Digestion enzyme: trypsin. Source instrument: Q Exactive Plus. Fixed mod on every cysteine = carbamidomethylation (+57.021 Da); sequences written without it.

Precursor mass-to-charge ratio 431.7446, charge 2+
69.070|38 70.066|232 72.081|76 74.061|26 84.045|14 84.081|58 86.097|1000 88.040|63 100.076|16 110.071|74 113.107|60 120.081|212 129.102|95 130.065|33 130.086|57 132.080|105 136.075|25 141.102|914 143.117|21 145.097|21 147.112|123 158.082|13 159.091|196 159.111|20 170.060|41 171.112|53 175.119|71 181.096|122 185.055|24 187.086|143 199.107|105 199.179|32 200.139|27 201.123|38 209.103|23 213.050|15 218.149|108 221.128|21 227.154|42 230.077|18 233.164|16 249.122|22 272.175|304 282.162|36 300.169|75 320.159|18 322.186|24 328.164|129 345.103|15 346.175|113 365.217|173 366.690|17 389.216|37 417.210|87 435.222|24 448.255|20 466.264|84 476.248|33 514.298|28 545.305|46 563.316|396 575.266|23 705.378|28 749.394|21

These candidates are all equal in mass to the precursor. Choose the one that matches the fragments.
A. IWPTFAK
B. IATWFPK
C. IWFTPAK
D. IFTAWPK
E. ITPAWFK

The answer is A, IWPTFAK.

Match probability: 0.99
Peak annotations:
70.066  P immonium
74.061  T immonium
84.081  K-NH3 immonium
86.097  L/I immonium
120.081  F immonium
129.102  y1-H2O
130.086  y1-NH3
147.112  y1
159.091  W immonium
171.112  PT-CO internal
181.096  PT-H2O internal
199.107  PT internal
200.139  y2-H2O
201.123  y2-NH3
218.149  y2
221.128  TF-CO internal
249.122  TF internal
272.175  a2
282.162  y5 2+
300.169  b2
320.159  TFA internal
328.164  PTF-H2O internal
346.175  PTF internal
365.217  y3
366.690  y6-NH3 2+
417.210  PTFA internal
448.255  y4-H2O
466.264  y4
545.305  y5-H2O
563.316  y5
749.394  y6